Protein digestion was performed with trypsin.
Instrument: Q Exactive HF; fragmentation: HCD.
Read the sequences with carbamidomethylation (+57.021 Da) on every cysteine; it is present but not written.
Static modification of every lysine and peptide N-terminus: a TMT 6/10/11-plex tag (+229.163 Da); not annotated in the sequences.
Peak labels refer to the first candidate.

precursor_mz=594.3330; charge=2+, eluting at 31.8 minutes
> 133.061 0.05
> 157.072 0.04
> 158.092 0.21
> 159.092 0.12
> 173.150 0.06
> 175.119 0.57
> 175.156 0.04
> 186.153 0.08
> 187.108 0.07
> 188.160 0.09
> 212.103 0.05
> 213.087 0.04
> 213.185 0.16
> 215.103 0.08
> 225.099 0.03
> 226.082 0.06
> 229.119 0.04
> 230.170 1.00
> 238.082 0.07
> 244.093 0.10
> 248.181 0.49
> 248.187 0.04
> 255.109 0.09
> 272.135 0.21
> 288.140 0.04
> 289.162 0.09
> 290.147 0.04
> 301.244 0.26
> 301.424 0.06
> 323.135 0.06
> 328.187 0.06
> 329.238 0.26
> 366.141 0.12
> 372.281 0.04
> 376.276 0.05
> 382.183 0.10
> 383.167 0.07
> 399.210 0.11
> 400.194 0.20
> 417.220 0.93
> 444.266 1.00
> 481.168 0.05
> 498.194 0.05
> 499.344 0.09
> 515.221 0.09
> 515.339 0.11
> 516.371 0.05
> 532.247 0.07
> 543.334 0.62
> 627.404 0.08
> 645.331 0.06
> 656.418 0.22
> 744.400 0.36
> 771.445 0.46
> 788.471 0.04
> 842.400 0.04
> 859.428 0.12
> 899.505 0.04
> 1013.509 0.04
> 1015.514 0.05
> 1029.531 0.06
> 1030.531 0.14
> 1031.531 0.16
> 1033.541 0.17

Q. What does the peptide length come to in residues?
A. The peptide has 8 residues.

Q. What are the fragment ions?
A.
y1-NH3	158.09
y1	175.12
DV-CO internal	187.11
DV internal	215.10
ID internal	229.12
cleaved tag	230.17
DQ internal	244.09
y2-NH3	272.14
y2	289.16
a1	301.24
DVI internal	328.19
b1	329.24
y3-H2O	399.21
y3-NH3	400.19
y3	417.22
b2	444.27
y4-NH3	515.22
a3	515.34
y4	532.25
b3	543.33
y5	645.33
b4	656.42
y6	744.40
b5	771.45
y7-NH3	842.40
y7	859.43
b6	899.51

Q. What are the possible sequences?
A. VDVIDQNR
Posterior probability: 99%

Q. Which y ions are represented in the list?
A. y1, y2, y3, y4, y5, y6 and y7.